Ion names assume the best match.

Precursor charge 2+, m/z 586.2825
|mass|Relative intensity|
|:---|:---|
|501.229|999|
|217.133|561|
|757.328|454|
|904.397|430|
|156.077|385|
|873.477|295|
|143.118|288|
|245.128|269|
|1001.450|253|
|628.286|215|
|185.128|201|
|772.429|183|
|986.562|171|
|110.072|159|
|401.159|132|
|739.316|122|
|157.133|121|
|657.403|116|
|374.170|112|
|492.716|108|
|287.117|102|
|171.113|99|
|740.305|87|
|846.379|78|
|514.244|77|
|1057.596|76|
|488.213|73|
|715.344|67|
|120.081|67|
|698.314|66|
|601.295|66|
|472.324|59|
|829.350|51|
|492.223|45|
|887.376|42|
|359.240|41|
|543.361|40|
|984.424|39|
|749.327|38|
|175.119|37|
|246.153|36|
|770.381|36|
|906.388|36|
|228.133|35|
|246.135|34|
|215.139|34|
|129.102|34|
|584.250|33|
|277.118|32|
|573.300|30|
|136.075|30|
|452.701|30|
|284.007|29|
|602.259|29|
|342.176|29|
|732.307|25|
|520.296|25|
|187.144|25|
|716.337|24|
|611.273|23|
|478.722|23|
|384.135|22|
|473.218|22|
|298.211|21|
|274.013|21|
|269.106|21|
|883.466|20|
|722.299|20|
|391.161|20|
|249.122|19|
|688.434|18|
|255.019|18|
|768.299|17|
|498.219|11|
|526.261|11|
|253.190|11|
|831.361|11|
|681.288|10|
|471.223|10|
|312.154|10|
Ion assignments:
ion	m/z
y1+ +H	156.08
y2+ +M	287.12
y3+ +N	401.16
y4+ +L	514.24
y5+ +N	628.29
y6+ +E	757.33
y7+ +F	904.40
y7++	452.70
y8+ +P	1001.45
y8++	501.23
b2+ +AV	171.11
y2-H2O+	269.11
y3-NH3+	384.14
y6-H2O+	739.32
y6-NH3+	740.31
y7-NH3+	887.38
y8-NH3+	984.42
y8-H2O++	492.22
y8-NH3++	492.72
b5-H2O+	526.26
a2+	143.12
int. PF-CO	217.13
int. NL	228.13
int. PF	245.13
int. FE-CO	249.12
int. FE	277.12
int. NLN	342.18
int. PFE	374.17
int. FEN	391.16
int. ENLN	471.22
int. NLNM	473.22
int. PFEN	488.21
int. PFENL	601.30
int. PFENLN	715.34
H immonium	110.07
F immonium	120.08
Matches: {"AVPFENLNMH": "99%"}
Monoisotopic mass: 1170.5492 Da; Precursor error: +1.1 ppm; Bond coverage: 8 of 9; Protein's organism: Homo sapiens; Residues whose order the peaks leave open: A1-V2

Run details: The material is from Homo sapiens. The data were collected using HCD fragmentation.